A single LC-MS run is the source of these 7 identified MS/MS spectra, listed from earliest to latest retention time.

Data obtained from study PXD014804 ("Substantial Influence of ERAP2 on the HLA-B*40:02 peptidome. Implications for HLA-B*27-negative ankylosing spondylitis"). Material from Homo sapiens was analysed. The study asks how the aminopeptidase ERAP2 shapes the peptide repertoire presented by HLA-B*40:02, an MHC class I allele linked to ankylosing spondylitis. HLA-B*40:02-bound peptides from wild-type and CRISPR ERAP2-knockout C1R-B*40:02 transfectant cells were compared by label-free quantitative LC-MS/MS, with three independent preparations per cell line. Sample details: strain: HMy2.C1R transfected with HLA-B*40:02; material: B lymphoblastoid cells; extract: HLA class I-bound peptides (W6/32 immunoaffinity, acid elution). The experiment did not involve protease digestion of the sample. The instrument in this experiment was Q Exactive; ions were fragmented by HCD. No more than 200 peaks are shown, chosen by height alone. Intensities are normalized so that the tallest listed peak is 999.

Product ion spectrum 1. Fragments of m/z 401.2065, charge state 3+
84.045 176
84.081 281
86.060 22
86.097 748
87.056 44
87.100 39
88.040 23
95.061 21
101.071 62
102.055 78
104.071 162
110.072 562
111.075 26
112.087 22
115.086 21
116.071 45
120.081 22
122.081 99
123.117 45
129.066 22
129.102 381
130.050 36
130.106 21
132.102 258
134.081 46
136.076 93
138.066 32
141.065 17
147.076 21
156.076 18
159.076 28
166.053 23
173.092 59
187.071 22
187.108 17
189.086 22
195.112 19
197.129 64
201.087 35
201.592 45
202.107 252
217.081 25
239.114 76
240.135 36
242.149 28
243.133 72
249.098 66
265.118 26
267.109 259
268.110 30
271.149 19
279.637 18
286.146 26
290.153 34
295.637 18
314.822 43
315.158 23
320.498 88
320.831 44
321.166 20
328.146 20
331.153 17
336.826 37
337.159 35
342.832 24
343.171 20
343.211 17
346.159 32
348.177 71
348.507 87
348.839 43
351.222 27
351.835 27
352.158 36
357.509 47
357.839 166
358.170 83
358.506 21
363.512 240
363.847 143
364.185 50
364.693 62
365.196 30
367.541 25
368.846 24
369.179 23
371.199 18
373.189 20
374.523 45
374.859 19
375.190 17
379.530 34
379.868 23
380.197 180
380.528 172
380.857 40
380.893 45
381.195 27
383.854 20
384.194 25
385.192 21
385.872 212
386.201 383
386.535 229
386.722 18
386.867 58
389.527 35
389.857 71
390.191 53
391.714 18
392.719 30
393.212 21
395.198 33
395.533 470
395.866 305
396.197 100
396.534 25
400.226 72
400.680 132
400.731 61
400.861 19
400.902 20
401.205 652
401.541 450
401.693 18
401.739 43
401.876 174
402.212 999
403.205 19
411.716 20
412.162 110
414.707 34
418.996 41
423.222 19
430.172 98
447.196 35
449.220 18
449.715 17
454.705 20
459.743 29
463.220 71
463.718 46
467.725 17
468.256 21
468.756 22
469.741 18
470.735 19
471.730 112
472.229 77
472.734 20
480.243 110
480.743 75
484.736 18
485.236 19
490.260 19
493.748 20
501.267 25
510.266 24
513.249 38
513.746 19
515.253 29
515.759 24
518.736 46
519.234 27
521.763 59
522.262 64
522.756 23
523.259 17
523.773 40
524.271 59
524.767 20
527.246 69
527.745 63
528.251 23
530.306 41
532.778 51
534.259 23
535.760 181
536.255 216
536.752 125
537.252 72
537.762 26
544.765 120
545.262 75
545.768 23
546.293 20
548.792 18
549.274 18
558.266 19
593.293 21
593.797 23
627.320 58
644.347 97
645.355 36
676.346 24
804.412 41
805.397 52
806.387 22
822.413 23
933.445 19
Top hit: HEYKNRNQL [0.99]
What each peak is: 84.045 imm. E-H2O, 84.081 imm. K-NH3, 86.097 imm. L/I, 87.056 imm. N, 87.100 imm. L/I iso1, 101.071 imm. Q, 102.055 imm. E, 110.072 imm. H, 111.075 imm. H iso1, 112.087 imm. R-NH3, 132.102 y1+, 136.076 imm. Y, 239.114 a2+, 242.149 y2-H2O+, 243.133 y2-NH3+, 249.098 b2-H2O+, 267.109 b2+, 268.110 b2+ iso1, 279.637 b4++, 328.146 b5-NH3++, 385.192 internal-NRN, 386.722 y6++, 395.533 parent-NH3+++, 395.866 parent-NH3+++ iso1, 396.197 parent-NH3+++ iso2, 396.534 parent-NH3+++ iso3, 401.205 parent+++, 401.541 parent+++ iso1, 401.876 parent+++ iso2, 412.162 b3-H2O+, 414.707 b6++, 430.172 b3+, 459.743 y7-NH3++, 463.220 b7-NH3++, 463.718 b7-NH3++ iso1, 468.256 y7++, 468.756 y7++ iso1, 471.730 b7++, 472.229 b7++ iso1, 472.734 b7++ iso2, 513.249 internal-NRNQ, 523.773 y8-H2O++, 527.246 b8-NH3++, 527.745 b8-NH3++ iso1, 528.251 b8-NH3++ iso2, 530.306 y4+, 532.778 y8++, 535.760 b8++, 558.266 b4+, 627.320 y5-NH3+, 644.347 y5+, 645.355 y5+ iso1

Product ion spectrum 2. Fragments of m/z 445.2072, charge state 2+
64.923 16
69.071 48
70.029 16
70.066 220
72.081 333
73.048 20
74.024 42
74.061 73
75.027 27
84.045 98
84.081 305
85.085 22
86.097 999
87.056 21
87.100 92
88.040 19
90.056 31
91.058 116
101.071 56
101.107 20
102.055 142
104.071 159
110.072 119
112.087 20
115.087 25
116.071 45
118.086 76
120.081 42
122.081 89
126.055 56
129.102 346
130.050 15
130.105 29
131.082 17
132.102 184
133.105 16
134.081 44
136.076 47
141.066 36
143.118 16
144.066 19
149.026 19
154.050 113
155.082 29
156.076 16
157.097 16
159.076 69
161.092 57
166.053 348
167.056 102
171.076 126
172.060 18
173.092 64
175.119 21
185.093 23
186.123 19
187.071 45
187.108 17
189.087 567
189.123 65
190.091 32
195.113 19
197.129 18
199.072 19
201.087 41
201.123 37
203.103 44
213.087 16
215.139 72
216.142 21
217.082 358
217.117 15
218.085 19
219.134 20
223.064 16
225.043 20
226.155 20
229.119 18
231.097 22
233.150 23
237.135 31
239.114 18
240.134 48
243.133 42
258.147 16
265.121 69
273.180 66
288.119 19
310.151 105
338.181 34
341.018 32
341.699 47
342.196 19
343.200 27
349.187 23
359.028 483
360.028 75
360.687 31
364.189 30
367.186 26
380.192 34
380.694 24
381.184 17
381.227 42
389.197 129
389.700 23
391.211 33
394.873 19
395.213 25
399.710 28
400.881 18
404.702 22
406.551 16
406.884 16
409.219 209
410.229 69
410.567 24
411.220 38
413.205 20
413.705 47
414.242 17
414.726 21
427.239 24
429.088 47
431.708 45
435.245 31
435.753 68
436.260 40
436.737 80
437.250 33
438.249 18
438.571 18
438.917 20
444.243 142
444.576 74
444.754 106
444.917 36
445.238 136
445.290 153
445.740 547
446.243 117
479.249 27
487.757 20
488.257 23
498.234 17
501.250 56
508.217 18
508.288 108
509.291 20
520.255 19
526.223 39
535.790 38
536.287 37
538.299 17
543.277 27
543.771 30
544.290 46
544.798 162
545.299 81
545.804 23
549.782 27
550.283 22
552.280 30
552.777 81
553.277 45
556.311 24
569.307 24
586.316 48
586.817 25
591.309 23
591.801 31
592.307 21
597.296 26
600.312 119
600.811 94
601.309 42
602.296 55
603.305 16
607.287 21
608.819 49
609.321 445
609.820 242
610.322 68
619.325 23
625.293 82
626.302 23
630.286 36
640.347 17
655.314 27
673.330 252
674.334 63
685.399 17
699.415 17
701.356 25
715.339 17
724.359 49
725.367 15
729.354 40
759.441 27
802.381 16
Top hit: SEATHVVM(ox) [0.99]
What each peak is: 72.081 imm. V, 74.061 imm. T, 84.045 imm. E-H2O, 102.055 imm. E, 110.072 imm. H, 166.053 y1+, 167.056 y1+ iso1, 189.087 a2+, 190.091 a2+ iso1, 199.072 b2-H2O+, 201.123 y2-CH4SO+, 217.082 b2+, 218.085 b2+ iso1, 265.121 y2+, 288.119 b3+, 310.151 internal-ATH, 338.181 internal-THV, 364.189 y3+, 409.219 internal-ATHV, 413.205 parent-CH4SO++, 437.250 y4-CH4SO+, 501.250 y4+, 508.217 b5-H2O+, 526.223 b5+, 538.299 y5-CH4SO+, 597.296 a6+, 602.296 y5+, 607.287 b6-H2O+, 625.293 b6+, 655.314 y6-H2O+, 673.330 y6+, 674.334 y6+ iso1, 724.359 b7+, 725.367 b7+ iso1, 802.381 y7+

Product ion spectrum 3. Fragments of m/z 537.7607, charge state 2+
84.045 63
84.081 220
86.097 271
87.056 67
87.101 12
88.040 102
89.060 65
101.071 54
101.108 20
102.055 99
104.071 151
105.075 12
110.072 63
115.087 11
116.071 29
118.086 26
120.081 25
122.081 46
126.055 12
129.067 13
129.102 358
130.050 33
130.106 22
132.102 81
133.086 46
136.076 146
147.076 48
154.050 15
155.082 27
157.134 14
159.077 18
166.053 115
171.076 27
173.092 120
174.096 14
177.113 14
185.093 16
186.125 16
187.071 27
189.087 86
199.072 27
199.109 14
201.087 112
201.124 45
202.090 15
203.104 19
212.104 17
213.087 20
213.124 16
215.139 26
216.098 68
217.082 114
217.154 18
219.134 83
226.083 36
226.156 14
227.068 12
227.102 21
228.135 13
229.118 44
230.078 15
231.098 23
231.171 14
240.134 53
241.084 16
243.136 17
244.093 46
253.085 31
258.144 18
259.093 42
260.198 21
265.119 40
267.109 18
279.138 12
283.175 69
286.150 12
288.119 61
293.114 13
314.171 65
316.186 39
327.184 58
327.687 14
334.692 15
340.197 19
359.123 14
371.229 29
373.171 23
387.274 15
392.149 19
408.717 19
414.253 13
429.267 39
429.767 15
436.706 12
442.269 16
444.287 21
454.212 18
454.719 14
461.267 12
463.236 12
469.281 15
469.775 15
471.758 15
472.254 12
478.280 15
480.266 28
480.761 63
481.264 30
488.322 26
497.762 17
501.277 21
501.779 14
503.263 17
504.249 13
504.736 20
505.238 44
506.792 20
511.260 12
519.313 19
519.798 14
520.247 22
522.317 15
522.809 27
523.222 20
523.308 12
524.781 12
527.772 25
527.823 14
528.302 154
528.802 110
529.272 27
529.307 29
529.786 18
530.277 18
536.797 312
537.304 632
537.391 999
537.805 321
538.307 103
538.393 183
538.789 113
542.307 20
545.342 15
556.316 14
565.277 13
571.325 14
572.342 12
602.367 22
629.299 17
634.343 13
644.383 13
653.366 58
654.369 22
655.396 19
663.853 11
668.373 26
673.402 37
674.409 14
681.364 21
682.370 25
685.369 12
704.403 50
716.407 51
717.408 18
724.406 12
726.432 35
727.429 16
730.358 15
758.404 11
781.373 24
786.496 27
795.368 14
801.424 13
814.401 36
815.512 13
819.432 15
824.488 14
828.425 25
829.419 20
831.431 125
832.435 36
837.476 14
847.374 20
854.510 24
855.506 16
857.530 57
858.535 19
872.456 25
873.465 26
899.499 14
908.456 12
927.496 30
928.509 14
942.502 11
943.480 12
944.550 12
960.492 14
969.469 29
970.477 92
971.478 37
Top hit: NEDNNTRVL [0.99]
What each peak is: 84.045 imm. E-H2O, 86.097 imm. L/I, 87.056 a1+, 87.101 imm. L/I iso1, 88.040 imm. D, 102.055 imm. E, 132.102 y1+, 216.098 a2+, 226.083 b2-H2O+, 227.068 b2-NH3+, 231.171 y2+, 244.093 b2+, 359.123 b3+, 387.274 y3+, 488.322 y4+, 602.367 y5+, 716.407 y6+, 717.408 y6+ iso1, 814.401 y7-NH3+, 831.431 y7+, 832.435 y7+ iso1

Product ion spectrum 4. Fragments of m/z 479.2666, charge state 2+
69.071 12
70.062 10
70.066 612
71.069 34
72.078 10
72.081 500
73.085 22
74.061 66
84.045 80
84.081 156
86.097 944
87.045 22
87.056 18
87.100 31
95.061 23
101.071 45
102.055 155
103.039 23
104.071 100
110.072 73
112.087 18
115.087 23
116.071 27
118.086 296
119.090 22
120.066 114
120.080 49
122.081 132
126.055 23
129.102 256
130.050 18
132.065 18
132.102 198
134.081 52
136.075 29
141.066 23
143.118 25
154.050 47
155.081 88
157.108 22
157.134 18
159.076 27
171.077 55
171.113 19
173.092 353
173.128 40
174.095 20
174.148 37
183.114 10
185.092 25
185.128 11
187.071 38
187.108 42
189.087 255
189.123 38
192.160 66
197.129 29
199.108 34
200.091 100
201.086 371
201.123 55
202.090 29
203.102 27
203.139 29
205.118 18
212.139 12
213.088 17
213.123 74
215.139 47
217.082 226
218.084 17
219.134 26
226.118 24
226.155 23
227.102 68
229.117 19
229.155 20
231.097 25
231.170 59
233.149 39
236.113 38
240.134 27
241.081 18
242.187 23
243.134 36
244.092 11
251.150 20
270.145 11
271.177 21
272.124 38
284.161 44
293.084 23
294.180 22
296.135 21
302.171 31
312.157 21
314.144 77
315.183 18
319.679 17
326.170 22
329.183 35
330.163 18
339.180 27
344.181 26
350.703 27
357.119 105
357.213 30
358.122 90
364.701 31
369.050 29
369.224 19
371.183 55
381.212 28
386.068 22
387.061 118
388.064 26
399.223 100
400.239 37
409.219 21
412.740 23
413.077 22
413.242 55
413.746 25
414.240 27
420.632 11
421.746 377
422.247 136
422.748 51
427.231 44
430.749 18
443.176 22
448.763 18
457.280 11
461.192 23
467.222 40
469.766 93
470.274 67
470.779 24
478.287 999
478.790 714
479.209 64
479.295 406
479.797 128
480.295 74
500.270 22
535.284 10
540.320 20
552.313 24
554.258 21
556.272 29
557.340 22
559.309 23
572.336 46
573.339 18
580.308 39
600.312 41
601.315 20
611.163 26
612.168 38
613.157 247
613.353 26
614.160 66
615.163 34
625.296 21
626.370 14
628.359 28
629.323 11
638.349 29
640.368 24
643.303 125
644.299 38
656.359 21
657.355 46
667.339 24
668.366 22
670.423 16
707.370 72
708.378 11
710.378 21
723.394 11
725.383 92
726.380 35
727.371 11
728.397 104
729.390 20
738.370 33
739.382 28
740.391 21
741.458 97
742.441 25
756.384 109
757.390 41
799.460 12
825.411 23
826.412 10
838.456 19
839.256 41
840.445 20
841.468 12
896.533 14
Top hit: SELKTPPSV [0.98]
What each peak is: 70.066 imm. P, 71.069 imm. P iso1, 72.081 imm. V, 73.085 imm. V iso1, 74.061 imm. T, 84.045 imm. E-H2O, 84.081 imm. K-NH3, 86.097 imm. L/I, 87.100 imm. L/I iso1, 102.055 imm. E, 118.086 y1+, 119.090 y1+ iso1, 187.108 y2-H2O+, 189.087 a2+, 205.118 y2+, 217.082 b2+, 218.084 b2+ iso1, 284.161 y3-H2O+, 302.171 y3+, 312.157 b3-H2O+, 319.679 b6-H2O++, 330.163 b3+, 381.212 y4-H2O+, 399.223 y4+, 427.231 y8-NH3++, 500.270 y5+, 559.309 b5+, 628.359 y6+, 638.349 b6-H2O+, 656.359 b6+, 741.458 y7+, 840.445 b8+

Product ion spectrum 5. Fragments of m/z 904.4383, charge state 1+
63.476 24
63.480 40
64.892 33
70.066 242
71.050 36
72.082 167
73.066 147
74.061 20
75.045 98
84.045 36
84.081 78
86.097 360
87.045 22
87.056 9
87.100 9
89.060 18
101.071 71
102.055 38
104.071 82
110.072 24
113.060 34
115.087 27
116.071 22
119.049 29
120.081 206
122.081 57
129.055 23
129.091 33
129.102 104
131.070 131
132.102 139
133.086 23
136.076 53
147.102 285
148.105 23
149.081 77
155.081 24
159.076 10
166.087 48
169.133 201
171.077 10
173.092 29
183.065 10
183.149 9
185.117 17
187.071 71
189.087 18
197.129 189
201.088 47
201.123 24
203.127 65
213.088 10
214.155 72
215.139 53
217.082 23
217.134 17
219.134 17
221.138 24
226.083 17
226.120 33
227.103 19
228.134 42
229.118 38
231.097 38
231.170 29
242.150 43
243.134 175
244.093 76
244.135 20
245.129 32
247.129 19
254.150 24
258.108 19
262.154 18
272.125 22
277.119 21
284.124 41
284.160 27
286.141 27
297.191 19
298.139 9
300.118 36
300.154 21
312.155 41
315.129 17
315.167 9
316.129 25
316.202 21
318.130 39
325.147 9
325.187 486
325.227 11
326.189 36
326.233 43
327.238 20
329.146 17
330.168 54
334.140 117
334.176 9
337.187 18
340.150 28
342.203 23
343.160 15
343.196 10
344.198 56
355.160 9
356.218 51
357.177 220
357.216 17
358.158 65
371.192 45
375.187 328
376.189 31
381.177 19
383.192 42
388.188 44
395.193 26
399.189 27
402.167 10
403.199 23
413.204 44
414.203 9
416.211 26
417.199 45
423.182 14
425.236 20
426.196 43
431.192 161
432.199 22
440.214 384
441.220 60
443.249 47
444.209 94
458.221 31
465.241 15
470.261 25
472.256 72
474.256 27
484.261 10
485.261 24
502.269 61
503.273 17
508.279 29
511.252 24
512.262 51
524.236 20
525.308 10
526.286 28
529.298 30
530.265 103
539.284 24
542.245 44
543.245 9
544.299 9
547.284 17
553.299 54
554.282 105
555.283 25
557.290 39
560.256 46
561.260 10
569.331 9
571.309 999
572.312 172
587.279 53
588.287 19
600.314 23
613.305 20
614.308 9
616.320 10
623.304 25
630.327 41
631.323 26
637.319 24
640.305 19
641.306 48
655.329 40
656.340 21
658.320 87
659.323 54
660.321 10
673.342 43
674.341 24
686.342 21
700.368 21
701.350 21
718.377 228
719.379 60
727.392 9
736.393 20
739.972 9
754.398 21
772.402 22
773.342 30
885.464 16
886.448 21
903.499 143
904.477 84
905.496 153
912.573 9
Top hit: GEFPVQDL [0.99]
What each peak is: 70.066 imm. P, 72.082 imm. V, 84.045 imm. E-H2O, 86.097 imm. L/I, 87.100 imm. L/I iso1, 101.071 imm. Q, 102.055 imm. E, 120.081 imm. F, 132.102 y1+, 159.076 a2+, 187.071 b2+, 229.118 y2-H2O+, 247.129 y2+, 325.187 internal-PVQ, 326.189 internal-PVQ iso1, 334.140 b3+, 343.160 internal-VQD, 344.198 internal-FPV, 357.177 y3-H2O+, 375.187 y3+, 376.189 y3+ iso1, 403.199 a4+, 431.192 b4+, 432.199 b4+ iso1, 440.214 internal-PVQD, 441.220 internal-PVQD iso1, 472.256 internal-FPVQ, 474.256 y4+, 502.269 a5+, 503.273 a5+ iso1, 530.265 b5+, 553.299 y5-H2O+, 554.282 y5-NH3+, 555.283 y5-NH3+ iso1, 571.309 y5+, 572.312 y5+ iso1, 630.327 a6+, 640.305 b6-H2O+, 658.320 b6+, 659.323 b6+ iso1, 660.321 b6+ iso2, 700.368 y6-H2O+, 701.350 y6-NH3+, 718.377 y6+, 719.379 y6+ iso1, 773.342 b7+

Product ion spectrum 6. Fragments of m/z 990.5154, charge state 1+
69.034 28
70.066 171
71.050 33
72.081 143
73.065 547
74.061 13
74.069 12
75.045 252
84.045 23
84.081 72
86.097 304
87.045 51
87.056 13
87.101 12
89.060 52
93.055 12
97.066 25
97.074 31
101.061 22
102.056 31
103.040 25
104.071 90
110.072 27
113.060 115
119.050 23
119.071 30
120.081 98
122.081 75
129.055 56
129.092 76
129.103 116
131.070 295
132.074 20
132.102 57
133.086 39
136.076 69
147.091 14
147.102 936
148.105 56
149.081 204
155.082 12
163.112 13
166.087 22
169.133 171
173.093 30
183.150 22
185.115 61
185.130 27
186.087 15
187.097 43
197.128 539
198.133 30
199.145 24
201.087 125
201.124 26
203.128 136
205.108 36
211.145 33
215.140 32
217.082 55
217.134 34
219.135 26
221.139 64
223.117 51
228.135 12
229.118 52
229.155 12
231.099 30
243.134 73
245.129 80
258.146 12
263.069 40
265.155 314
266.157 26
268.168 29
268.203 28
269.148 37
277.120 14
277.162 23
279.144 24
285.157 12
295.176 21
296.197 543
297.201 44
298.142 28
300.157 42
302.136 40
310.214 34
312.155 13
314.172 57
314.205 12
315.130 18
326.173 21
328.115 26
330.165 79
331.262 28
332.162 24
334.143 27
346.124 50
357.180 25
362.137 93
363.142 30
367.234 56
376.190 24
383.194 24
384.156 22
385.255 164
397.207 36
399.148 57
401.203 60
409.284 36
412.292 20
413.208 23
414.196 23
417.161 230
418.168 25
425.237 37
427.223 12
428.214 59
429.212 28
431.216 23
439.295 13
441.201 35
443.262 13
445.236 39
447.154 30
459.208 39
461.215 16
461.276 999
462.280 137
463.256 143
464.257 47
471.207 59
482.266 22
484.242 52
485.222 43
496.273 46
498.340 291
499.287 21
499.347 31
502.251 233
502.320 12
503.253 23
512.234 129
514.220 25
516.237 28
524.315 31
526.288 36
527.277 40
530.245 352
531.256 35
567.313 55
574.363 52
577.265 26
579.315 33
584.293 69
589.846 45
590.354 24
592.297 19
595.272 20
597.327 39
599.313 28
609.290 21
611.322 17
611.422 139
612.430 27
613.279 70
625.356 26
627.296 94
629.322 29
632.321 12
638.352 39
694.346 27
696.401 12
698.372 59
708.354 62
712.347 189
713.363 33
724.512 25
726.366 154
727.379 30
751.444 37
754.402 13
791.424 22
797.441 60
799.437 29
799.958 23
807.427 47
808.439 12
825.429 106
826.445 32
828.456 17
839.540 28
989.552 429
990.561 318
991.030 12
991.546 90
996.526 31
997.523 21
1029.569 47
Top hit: AETDLPVVF [0.99]
What each peak is: 70.066 imm. P, 72.081 imm. V, 74.061 imm. T, 84.045 imm. E-H2O, 86.097 imm. L/I, 87.101 imm. L/I iso1, 102.056 imm. E, 120.081 imm. F, 166.087 y1+, 173.093 a2+, 201.087 b2+, 265.155 y2+, 266.157 y2+ iso1, 296.197 internal-PVV, 297.201 internal-PVV iso1, 302.136 b3+, 310.214 internal-LPV, 312.155 internal-TDL-H2O, 326.173 internal-DLP, 328.115 internal-ETD-H2O, 330.165 internal-TDL, 346.124 internal-ETD, 399.148 b4-H2O+, 409.284 internal-LPVV, 417.161 b4+, 418.168 b4+ iso1, 425.237 internal-DLPV, 443.262 y4-H2O+, 459.208 internal-ETDL, 461.276 y4+, 462.280 y4+ iso1, 502.251 a5+, 503.253 a5+ iso1, 512.234 b5-H2O+, 530.245 b5+, 574.363 y5+, 609.290 b6-H2O+, 627.296 b6+, 698.372 a7+, 708.354 b7-H2O+, 726.366 b7+, 797.441 a8+, 807.427 b8-H2O+, 825.429 b8+

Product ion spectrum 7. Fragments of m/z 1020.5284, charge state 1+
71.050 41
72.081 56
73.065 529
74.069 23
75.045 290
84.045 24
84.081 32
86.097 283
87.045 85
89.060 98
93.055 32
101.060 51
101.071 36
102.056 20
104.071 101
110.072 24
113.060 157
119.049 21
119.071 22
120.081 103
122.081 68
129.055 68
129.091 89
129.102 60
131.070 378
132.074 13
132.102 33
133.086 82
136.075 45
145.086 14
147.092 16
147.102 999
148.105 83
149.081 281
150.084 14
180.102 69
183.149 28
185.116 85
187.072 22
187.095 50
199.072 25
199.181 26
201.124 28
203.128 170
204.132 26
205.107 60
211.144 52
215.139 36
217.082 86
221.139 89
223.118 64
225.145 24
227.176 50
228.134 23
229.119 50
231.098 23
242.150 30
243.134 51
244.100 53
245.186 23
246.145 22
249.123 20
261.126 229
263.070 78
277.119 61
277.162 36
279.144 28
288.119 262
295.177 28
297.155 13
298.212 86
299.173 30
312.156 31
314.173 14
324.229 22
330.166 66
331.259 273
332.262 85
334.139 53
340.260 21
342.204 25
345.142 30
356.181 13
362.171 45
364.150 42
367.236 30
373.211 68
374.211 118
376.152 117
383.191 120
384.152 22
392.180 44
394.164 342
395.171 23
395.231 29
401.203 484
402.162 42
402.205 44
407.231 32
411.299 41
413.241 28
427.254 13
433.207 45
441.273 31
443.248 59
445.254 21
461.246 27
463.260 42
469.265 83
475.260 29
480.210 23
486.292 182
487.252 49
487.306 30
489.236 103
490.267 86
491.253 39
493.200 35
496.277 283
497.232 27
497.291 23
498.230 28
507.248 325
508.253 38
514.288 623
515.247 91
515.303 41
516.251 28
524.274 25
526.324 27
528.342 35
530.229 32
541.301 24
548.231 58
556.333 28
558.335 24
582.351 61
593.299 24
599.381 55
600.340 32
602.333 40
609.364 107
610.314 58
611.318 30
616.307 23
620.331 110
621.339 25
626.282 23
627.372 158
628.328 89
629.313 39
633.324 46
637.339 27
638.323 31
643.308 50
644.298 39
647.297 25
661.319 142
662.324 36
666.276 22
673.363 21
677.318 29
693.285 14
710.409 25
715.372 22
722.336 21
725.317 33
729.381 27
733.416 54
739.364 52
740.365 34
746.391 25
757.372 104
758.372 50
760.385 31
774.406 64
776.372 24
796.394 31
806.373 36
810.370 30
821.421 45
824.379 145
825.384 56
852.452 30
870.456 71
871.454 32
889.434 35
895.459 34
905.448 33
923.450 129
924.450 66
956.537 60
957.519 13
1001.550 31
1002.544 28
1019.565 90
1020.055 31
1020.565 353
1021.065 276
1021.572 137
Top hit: SEALLIM(ox)DL [0.99]
What each peak is: 84.045 imm. E-H2O, 86.097 imm. L/I, 102.056 imm. E, 132.102 y1+, 217.082 b2+, 229.119 y2-H2O+, 288.119 b3+, 298.212 internal-ALL, 314.173 internal-EAL, 330.166 y3-CH4SO+, 340.260 internal-LLI, 373.211 a4+, 374.211 internal-LIM(ox), 376.152 y3-H2O+, 383.191 b4-H2O+, 394.164 y3+, 395.171 y3+ iso1, 401.203 b4+, 402.205 b4+ iso1, 411.299 internal-ALLI, 427.254 internal-EALL, 443.248 y4-CH4SO+, 486.292 a5+, 489.236 y4-H2O+, 496.277 b5-H2O+, 507.248 y4+, 508.253 y4+ iso1, 514.288 b5+, 556.333 y5-CH4SO+, 609.364 b6-H2O+, 620.331 y5+, 621.339 y5+ iso1, 627.372 b6+, 710.409 b7-CH4SO+, 733.416 y6+, 774.406 b7+, 889.434 b8+